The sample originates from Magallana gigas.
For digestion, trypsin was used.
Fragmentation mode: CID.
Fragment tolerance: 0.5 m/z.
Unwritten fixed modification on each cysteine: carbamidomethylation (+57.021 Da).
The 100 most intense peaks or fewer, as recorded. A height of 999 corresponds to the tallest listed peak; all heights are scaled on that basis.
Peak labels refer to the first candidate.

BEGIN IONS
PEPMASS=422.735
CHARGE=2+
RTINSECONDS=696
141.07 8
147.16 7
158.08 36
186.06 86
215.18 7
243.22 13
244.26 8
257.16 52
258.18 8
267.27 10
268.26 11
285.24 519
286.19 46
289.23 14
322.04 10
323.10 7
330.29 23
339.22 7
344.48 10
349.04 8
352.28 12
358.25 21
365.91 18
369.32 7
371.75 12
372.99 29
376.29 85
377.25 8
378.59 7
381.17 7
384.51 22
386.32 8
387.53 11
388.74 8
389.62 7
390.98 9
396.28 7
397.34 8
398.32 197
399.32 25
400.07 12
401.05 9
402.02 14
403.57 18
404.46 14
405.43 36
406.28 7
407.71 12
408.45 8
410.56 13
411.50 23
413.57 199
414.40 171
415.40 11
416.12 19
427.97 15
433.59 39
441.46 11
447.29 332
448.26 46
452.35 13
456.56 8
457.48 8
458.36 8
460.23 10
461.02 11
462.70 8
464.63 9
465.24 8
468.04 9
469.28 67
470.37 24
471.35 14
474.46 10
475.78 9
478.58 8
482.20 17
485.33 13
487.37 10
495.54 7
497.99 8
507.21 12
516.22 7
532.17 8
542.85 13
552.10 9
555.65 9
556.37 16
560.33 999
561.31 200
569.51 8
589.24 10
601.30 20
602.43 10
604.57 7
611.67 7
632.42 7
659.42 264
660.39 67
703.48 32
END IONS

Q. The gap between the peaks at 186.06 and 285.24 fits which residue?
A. Subtraction gives 99.18, which matches the residue mass of valine (V) (99.07).

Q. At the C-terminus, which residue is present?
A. Residue: arginine (R).

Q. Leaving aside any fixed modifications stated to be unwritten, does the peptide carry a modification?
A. No modifications to list.

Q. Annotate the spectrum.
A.
376.29 y3
447.29 y4
560.33 y5
659.42 y6
330.29 y6++
186.06 b2
285.24 b3
398.32 b4
469.28 b5
358.25 y3-H2O
257.16 a3
413.57 p-H2O++
377.25 y3 iso1
399.32 b4 iso1
448.26 y4 iso1
470.37 b5 iso1
561.31 y5 iso1
660.39 y6 iso1

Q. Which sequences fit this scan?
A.
* NAVIASNR: very high

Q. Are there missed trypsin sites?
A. None.

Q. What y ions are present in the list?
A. y3, y4, y5 and y6.

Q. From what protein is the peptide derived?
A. Saccharopine dehydrogenase (NAD(+), L-glutamate-forming) (A0A8W8LL21), residues 493 to 500 (other genes whose proteins hold it: 1).

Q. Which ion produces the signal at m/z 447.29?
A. m/z 447.29: y4, the last 4 residues (ASNR), charge 1+.